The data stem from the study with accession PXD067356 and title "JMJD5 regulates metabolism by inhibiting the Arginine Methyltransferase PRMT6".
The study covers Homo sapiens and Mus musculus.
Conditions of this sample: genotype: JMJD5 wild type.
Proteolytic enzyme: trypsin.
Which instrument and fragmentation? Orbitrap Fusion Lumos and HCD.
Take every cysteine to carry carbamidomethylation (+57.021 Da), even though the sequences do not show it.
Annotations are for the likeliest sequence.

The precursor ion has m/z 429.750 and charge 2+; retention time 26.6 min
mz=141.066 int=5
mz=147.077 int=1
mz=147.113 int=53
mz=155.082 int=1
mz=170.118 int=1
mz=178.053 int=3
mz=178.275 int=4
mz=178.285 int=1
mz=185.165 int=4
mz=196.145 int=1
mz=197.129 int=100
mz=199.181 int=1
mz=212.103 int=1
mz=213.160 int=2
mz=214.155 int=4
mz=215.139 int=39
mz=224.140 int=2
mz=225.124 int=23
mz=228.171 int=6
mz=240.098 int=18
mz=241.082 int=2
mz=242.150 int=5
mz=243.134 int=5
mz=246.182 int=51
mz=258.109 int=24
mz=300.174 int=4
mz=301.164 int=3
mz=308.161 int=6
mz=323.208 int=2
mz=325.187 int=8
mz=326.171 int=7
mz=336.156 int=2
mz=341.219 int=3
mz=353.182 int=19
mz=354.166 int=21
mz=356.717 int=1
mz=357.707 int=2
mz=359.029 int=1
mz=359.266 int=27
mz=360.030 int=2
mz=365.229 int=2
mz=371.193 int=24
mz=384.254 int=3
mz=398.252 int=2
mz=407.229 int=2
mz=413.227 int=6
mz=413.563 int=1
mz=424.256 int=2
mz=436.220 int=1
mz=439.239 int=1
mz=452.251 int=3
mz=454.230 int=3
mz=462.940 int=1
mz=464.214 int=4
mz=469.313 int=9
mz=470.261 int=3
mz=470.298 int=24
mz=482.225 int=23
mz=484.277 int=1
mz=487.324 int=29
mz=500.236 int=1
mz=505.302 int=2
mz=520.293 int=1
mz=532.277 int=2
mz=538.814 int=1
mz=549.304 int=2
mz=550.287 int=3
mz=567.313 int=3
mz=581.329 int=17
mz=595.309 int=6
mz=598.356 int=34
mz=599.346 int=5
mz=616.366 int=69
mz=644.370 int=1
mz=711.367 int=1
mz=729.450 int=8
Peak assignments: 147.113 (y1); 185.165 (internal-IV-28); 213.160 (internal-IV); 214.155 (internal-QI-28); 215.139 (a2); 225.124 (b2-18); 228.171 (y2-18); 240.098 (internal-EQ-18); 242.150 (internal-QI); 243.134 (b2); 246.182 (y2); 258.109 (internal-EQ); 300.174 (y5-17^2); 341.219 (internal-QIV); 353.182 (internal-LEQ-18); 354.166 (b3-18); 356.717 (y6-17^2); 359.266 (y3); 365.229 (y6^2); 371.193 (internal-LEQ); 469.313 (y4-18); 470.261 (internal-EQIV); 470.298 (y4-17); 482.225 (b4-18); 484.277 (internal-LEQI); 487.324 (y4); 500.236 (b4); 595.309 (b5-18); 598.356 (y5-18); 599.346 (y5-17); 616.366 (y5); 729.450 (y6)
Sequence: ELEQIVK (confident, 99%)
Elemental formula: C38H67N9O13
Intensity explained: 71%
Bond coverage: 6 of 6
Observed mass: 857.485 Da